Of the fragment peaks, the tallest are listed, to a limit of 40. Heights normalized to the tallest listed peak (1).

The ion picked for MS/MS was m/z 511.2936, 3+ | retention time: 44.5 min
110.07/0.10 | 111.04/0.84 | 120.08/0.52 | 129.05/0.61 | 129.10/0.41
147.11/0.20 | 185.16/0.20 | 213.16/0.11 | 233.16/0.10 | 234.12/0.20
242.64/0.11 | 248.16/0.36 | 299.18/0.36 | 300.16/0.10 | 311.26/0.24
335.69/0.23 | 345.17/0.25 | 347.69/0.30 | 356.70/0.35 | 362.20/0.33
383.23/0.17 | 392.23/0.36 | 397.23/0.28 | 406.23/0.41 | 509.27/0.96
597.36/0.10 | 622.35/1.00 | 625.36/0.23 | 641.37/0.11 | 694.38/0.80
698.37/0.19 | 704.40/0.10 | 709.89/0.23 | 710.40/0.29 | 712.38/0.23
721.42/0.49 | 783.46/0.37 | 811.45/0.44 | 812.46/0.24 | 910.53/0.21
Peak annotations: 147.11 [y1+ +K]; 248.16 [y2+ +T]; 362.20 [y3+ +N]; 509.27 [y4+ +F]; 622.35 [y5+ +L]; 721.42 [y6+ +V]; 641.37 [y11++]; 709.89 [y12++ +H]; 625.36 [b5+]; 712.38 [b6+ +S]; 356.70 [b6++]; 811.45 [b7+ +V]; 406.23 [b7++]; 910.53 [b8+ +V]; 129.10 [y1-H2O+]; 345.17 [y3-NH3+]; 704.40 [y6-NH3+]; 694.38 [b6-H2O+]; 347.69 [b6-H2O++]; 397.23 [b7-H2O++]; 597.36 [a5+]; 783.46 [a7+]; 185.16 [internal VL-CO]; 213.16 [internal VL]; 110.07 [imm(H)]; 120.08 [imm(F)]; 710.40 [y12++ isotope]
Putative peptide: LHRAFSVVLFNTK
Confidence: 0.99
Close rivals: none found
Mass error: -5.3 ppm | Explained intensity: 71% | Bonds covered: 10 of 12 | Precursor neutral mass: 1530.859 Da | Residues whose order the peaks leave open: R3-F5

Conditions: Material from Homo sapiens was analysed. The technique used to fragment the peptides was HCD.